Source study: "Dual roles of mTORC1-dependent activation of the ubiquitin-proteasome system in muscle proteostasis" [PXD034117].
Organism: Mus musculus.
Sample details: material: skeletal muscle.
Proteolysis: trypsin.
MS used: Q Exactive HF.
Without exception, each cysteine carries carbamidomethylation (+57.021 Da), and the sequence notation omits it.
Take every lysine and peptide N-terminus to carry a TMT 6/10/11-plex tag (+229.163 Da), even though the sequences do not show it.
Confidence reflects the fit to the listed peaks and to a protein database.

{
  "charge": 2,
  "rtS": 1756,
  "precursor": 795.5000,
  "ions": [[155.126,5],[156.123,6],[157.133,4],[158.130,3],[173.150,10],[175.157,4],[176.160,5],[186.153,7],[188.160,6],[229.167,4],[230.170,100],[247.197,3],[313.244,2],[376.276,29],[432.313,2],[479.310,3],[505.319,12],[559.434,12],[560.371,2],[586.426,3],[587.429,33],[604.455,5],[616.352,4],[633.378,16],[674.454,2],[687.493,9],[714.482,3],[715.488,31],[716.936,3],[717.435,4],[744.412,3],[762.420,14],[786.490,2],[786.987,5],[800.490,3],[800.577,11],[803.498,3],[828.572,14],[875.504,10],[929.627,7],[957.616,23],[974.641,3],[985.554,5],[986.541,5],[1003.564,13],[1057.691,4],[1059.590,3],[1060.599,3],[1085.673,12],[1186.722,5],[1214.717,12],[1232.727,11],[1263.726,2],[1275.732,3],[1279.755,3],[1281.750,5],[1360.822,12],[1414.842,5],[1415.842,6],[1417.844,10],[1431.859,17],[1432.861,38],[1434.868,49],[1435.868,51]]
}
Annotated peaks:
- intact tag, 230.17
- y1, 376.28
- b4^2+, 479.31
- y2, 505.32
- a1, 559.43
- b1, 587.43
- y3-NH3, 616.35
- y3, 633.38
- a2, 687.49
- b2, 715.49
- y4-H2O, 744.41
- y4, 762.42
- precursor-H2O^2+, 786.49
- precursor-NH3^2+, 786.99
- a3, 800.58
- b3, 828.57
- y5, 875.50
- b4, 957.62
- y6-H2O, 985.55
- y6-NH3, 986.54
- y6, 1003.56
- b5, 1085.67
- a6, 1186.72
- b6, 1214.72
First choice: KQIEQEK
Match confidence: 99%
Other possibilities: none found
Monoisotopic mass: 1588.9757 Da
Intensity explained: 54%
Bond coverage: 6 of 6
Protein match: Myosin-1 (Myh1, Q5SX40)
Location: 1538-1544
Taxon: Mus musculus
Observed mass: 1588.985 Da
Order taken from the database: none